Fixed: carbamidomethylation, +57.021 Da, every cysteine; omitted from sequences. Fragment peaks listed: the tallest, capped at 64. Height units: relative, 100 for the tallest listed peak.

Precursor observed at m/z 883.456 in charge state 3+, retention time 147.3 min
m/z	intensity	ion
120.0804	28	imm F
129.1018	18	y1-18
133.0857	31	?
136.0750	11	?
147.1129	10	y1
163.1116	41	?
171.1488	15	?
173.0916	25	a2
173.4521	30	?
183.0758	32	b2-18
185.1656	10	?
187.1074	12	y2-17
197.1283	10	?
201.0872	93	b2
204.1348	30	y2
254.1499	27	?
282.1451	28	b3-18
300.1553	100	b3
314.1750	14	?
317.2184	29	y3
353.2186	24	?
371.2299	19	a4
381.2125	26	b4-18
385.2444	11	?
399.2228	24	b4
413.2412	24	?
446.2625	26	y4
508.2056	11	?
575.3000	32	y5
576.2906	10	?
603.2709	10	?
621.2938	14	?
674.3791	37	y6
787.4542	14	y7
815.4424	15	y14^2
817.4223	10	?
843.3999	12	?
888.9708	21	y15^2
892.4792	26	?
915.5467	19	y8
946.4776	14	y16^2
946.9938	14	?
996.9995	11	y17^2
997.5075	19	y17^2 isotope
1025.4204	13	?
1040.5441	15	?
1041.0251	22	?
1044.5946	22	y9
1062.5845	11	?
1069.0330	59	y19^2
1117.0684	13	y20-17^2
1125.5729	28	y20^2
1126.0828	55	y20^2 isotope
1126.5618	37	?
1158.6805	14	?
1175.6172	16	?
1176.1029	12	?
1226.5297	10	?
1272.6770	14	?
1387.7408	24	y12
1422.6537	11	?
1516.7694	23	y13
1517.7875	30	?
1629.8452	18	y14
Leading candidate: EAVVLGSTDFLEDDIEKIVEELGK
Probability correct: 99%
Next best: -
Monoisotopic mass: 2647.3480 Da
Matched intensity: 62%
Cleavages seen: 19 of 23
Taxon: Homo sapiens
Order not shown by the fragments: E1-A2, G6-S7, D13-I15

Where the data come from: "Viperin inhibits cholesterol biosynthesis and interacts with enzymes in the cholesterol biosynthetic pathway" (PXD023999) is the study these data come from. Derived from Homo sapiens. Experimental condition: strain: HEK293T; material: cells; genotype: 3x-FLAG-viperin overexpression; treatment: anti-FLAG pull-down; extract: anti-FLAG immunoprecipitation. Enzyme used for proteolysis: trypsin. Fragmentation: HCD; instrument: Orbitrap Fusion.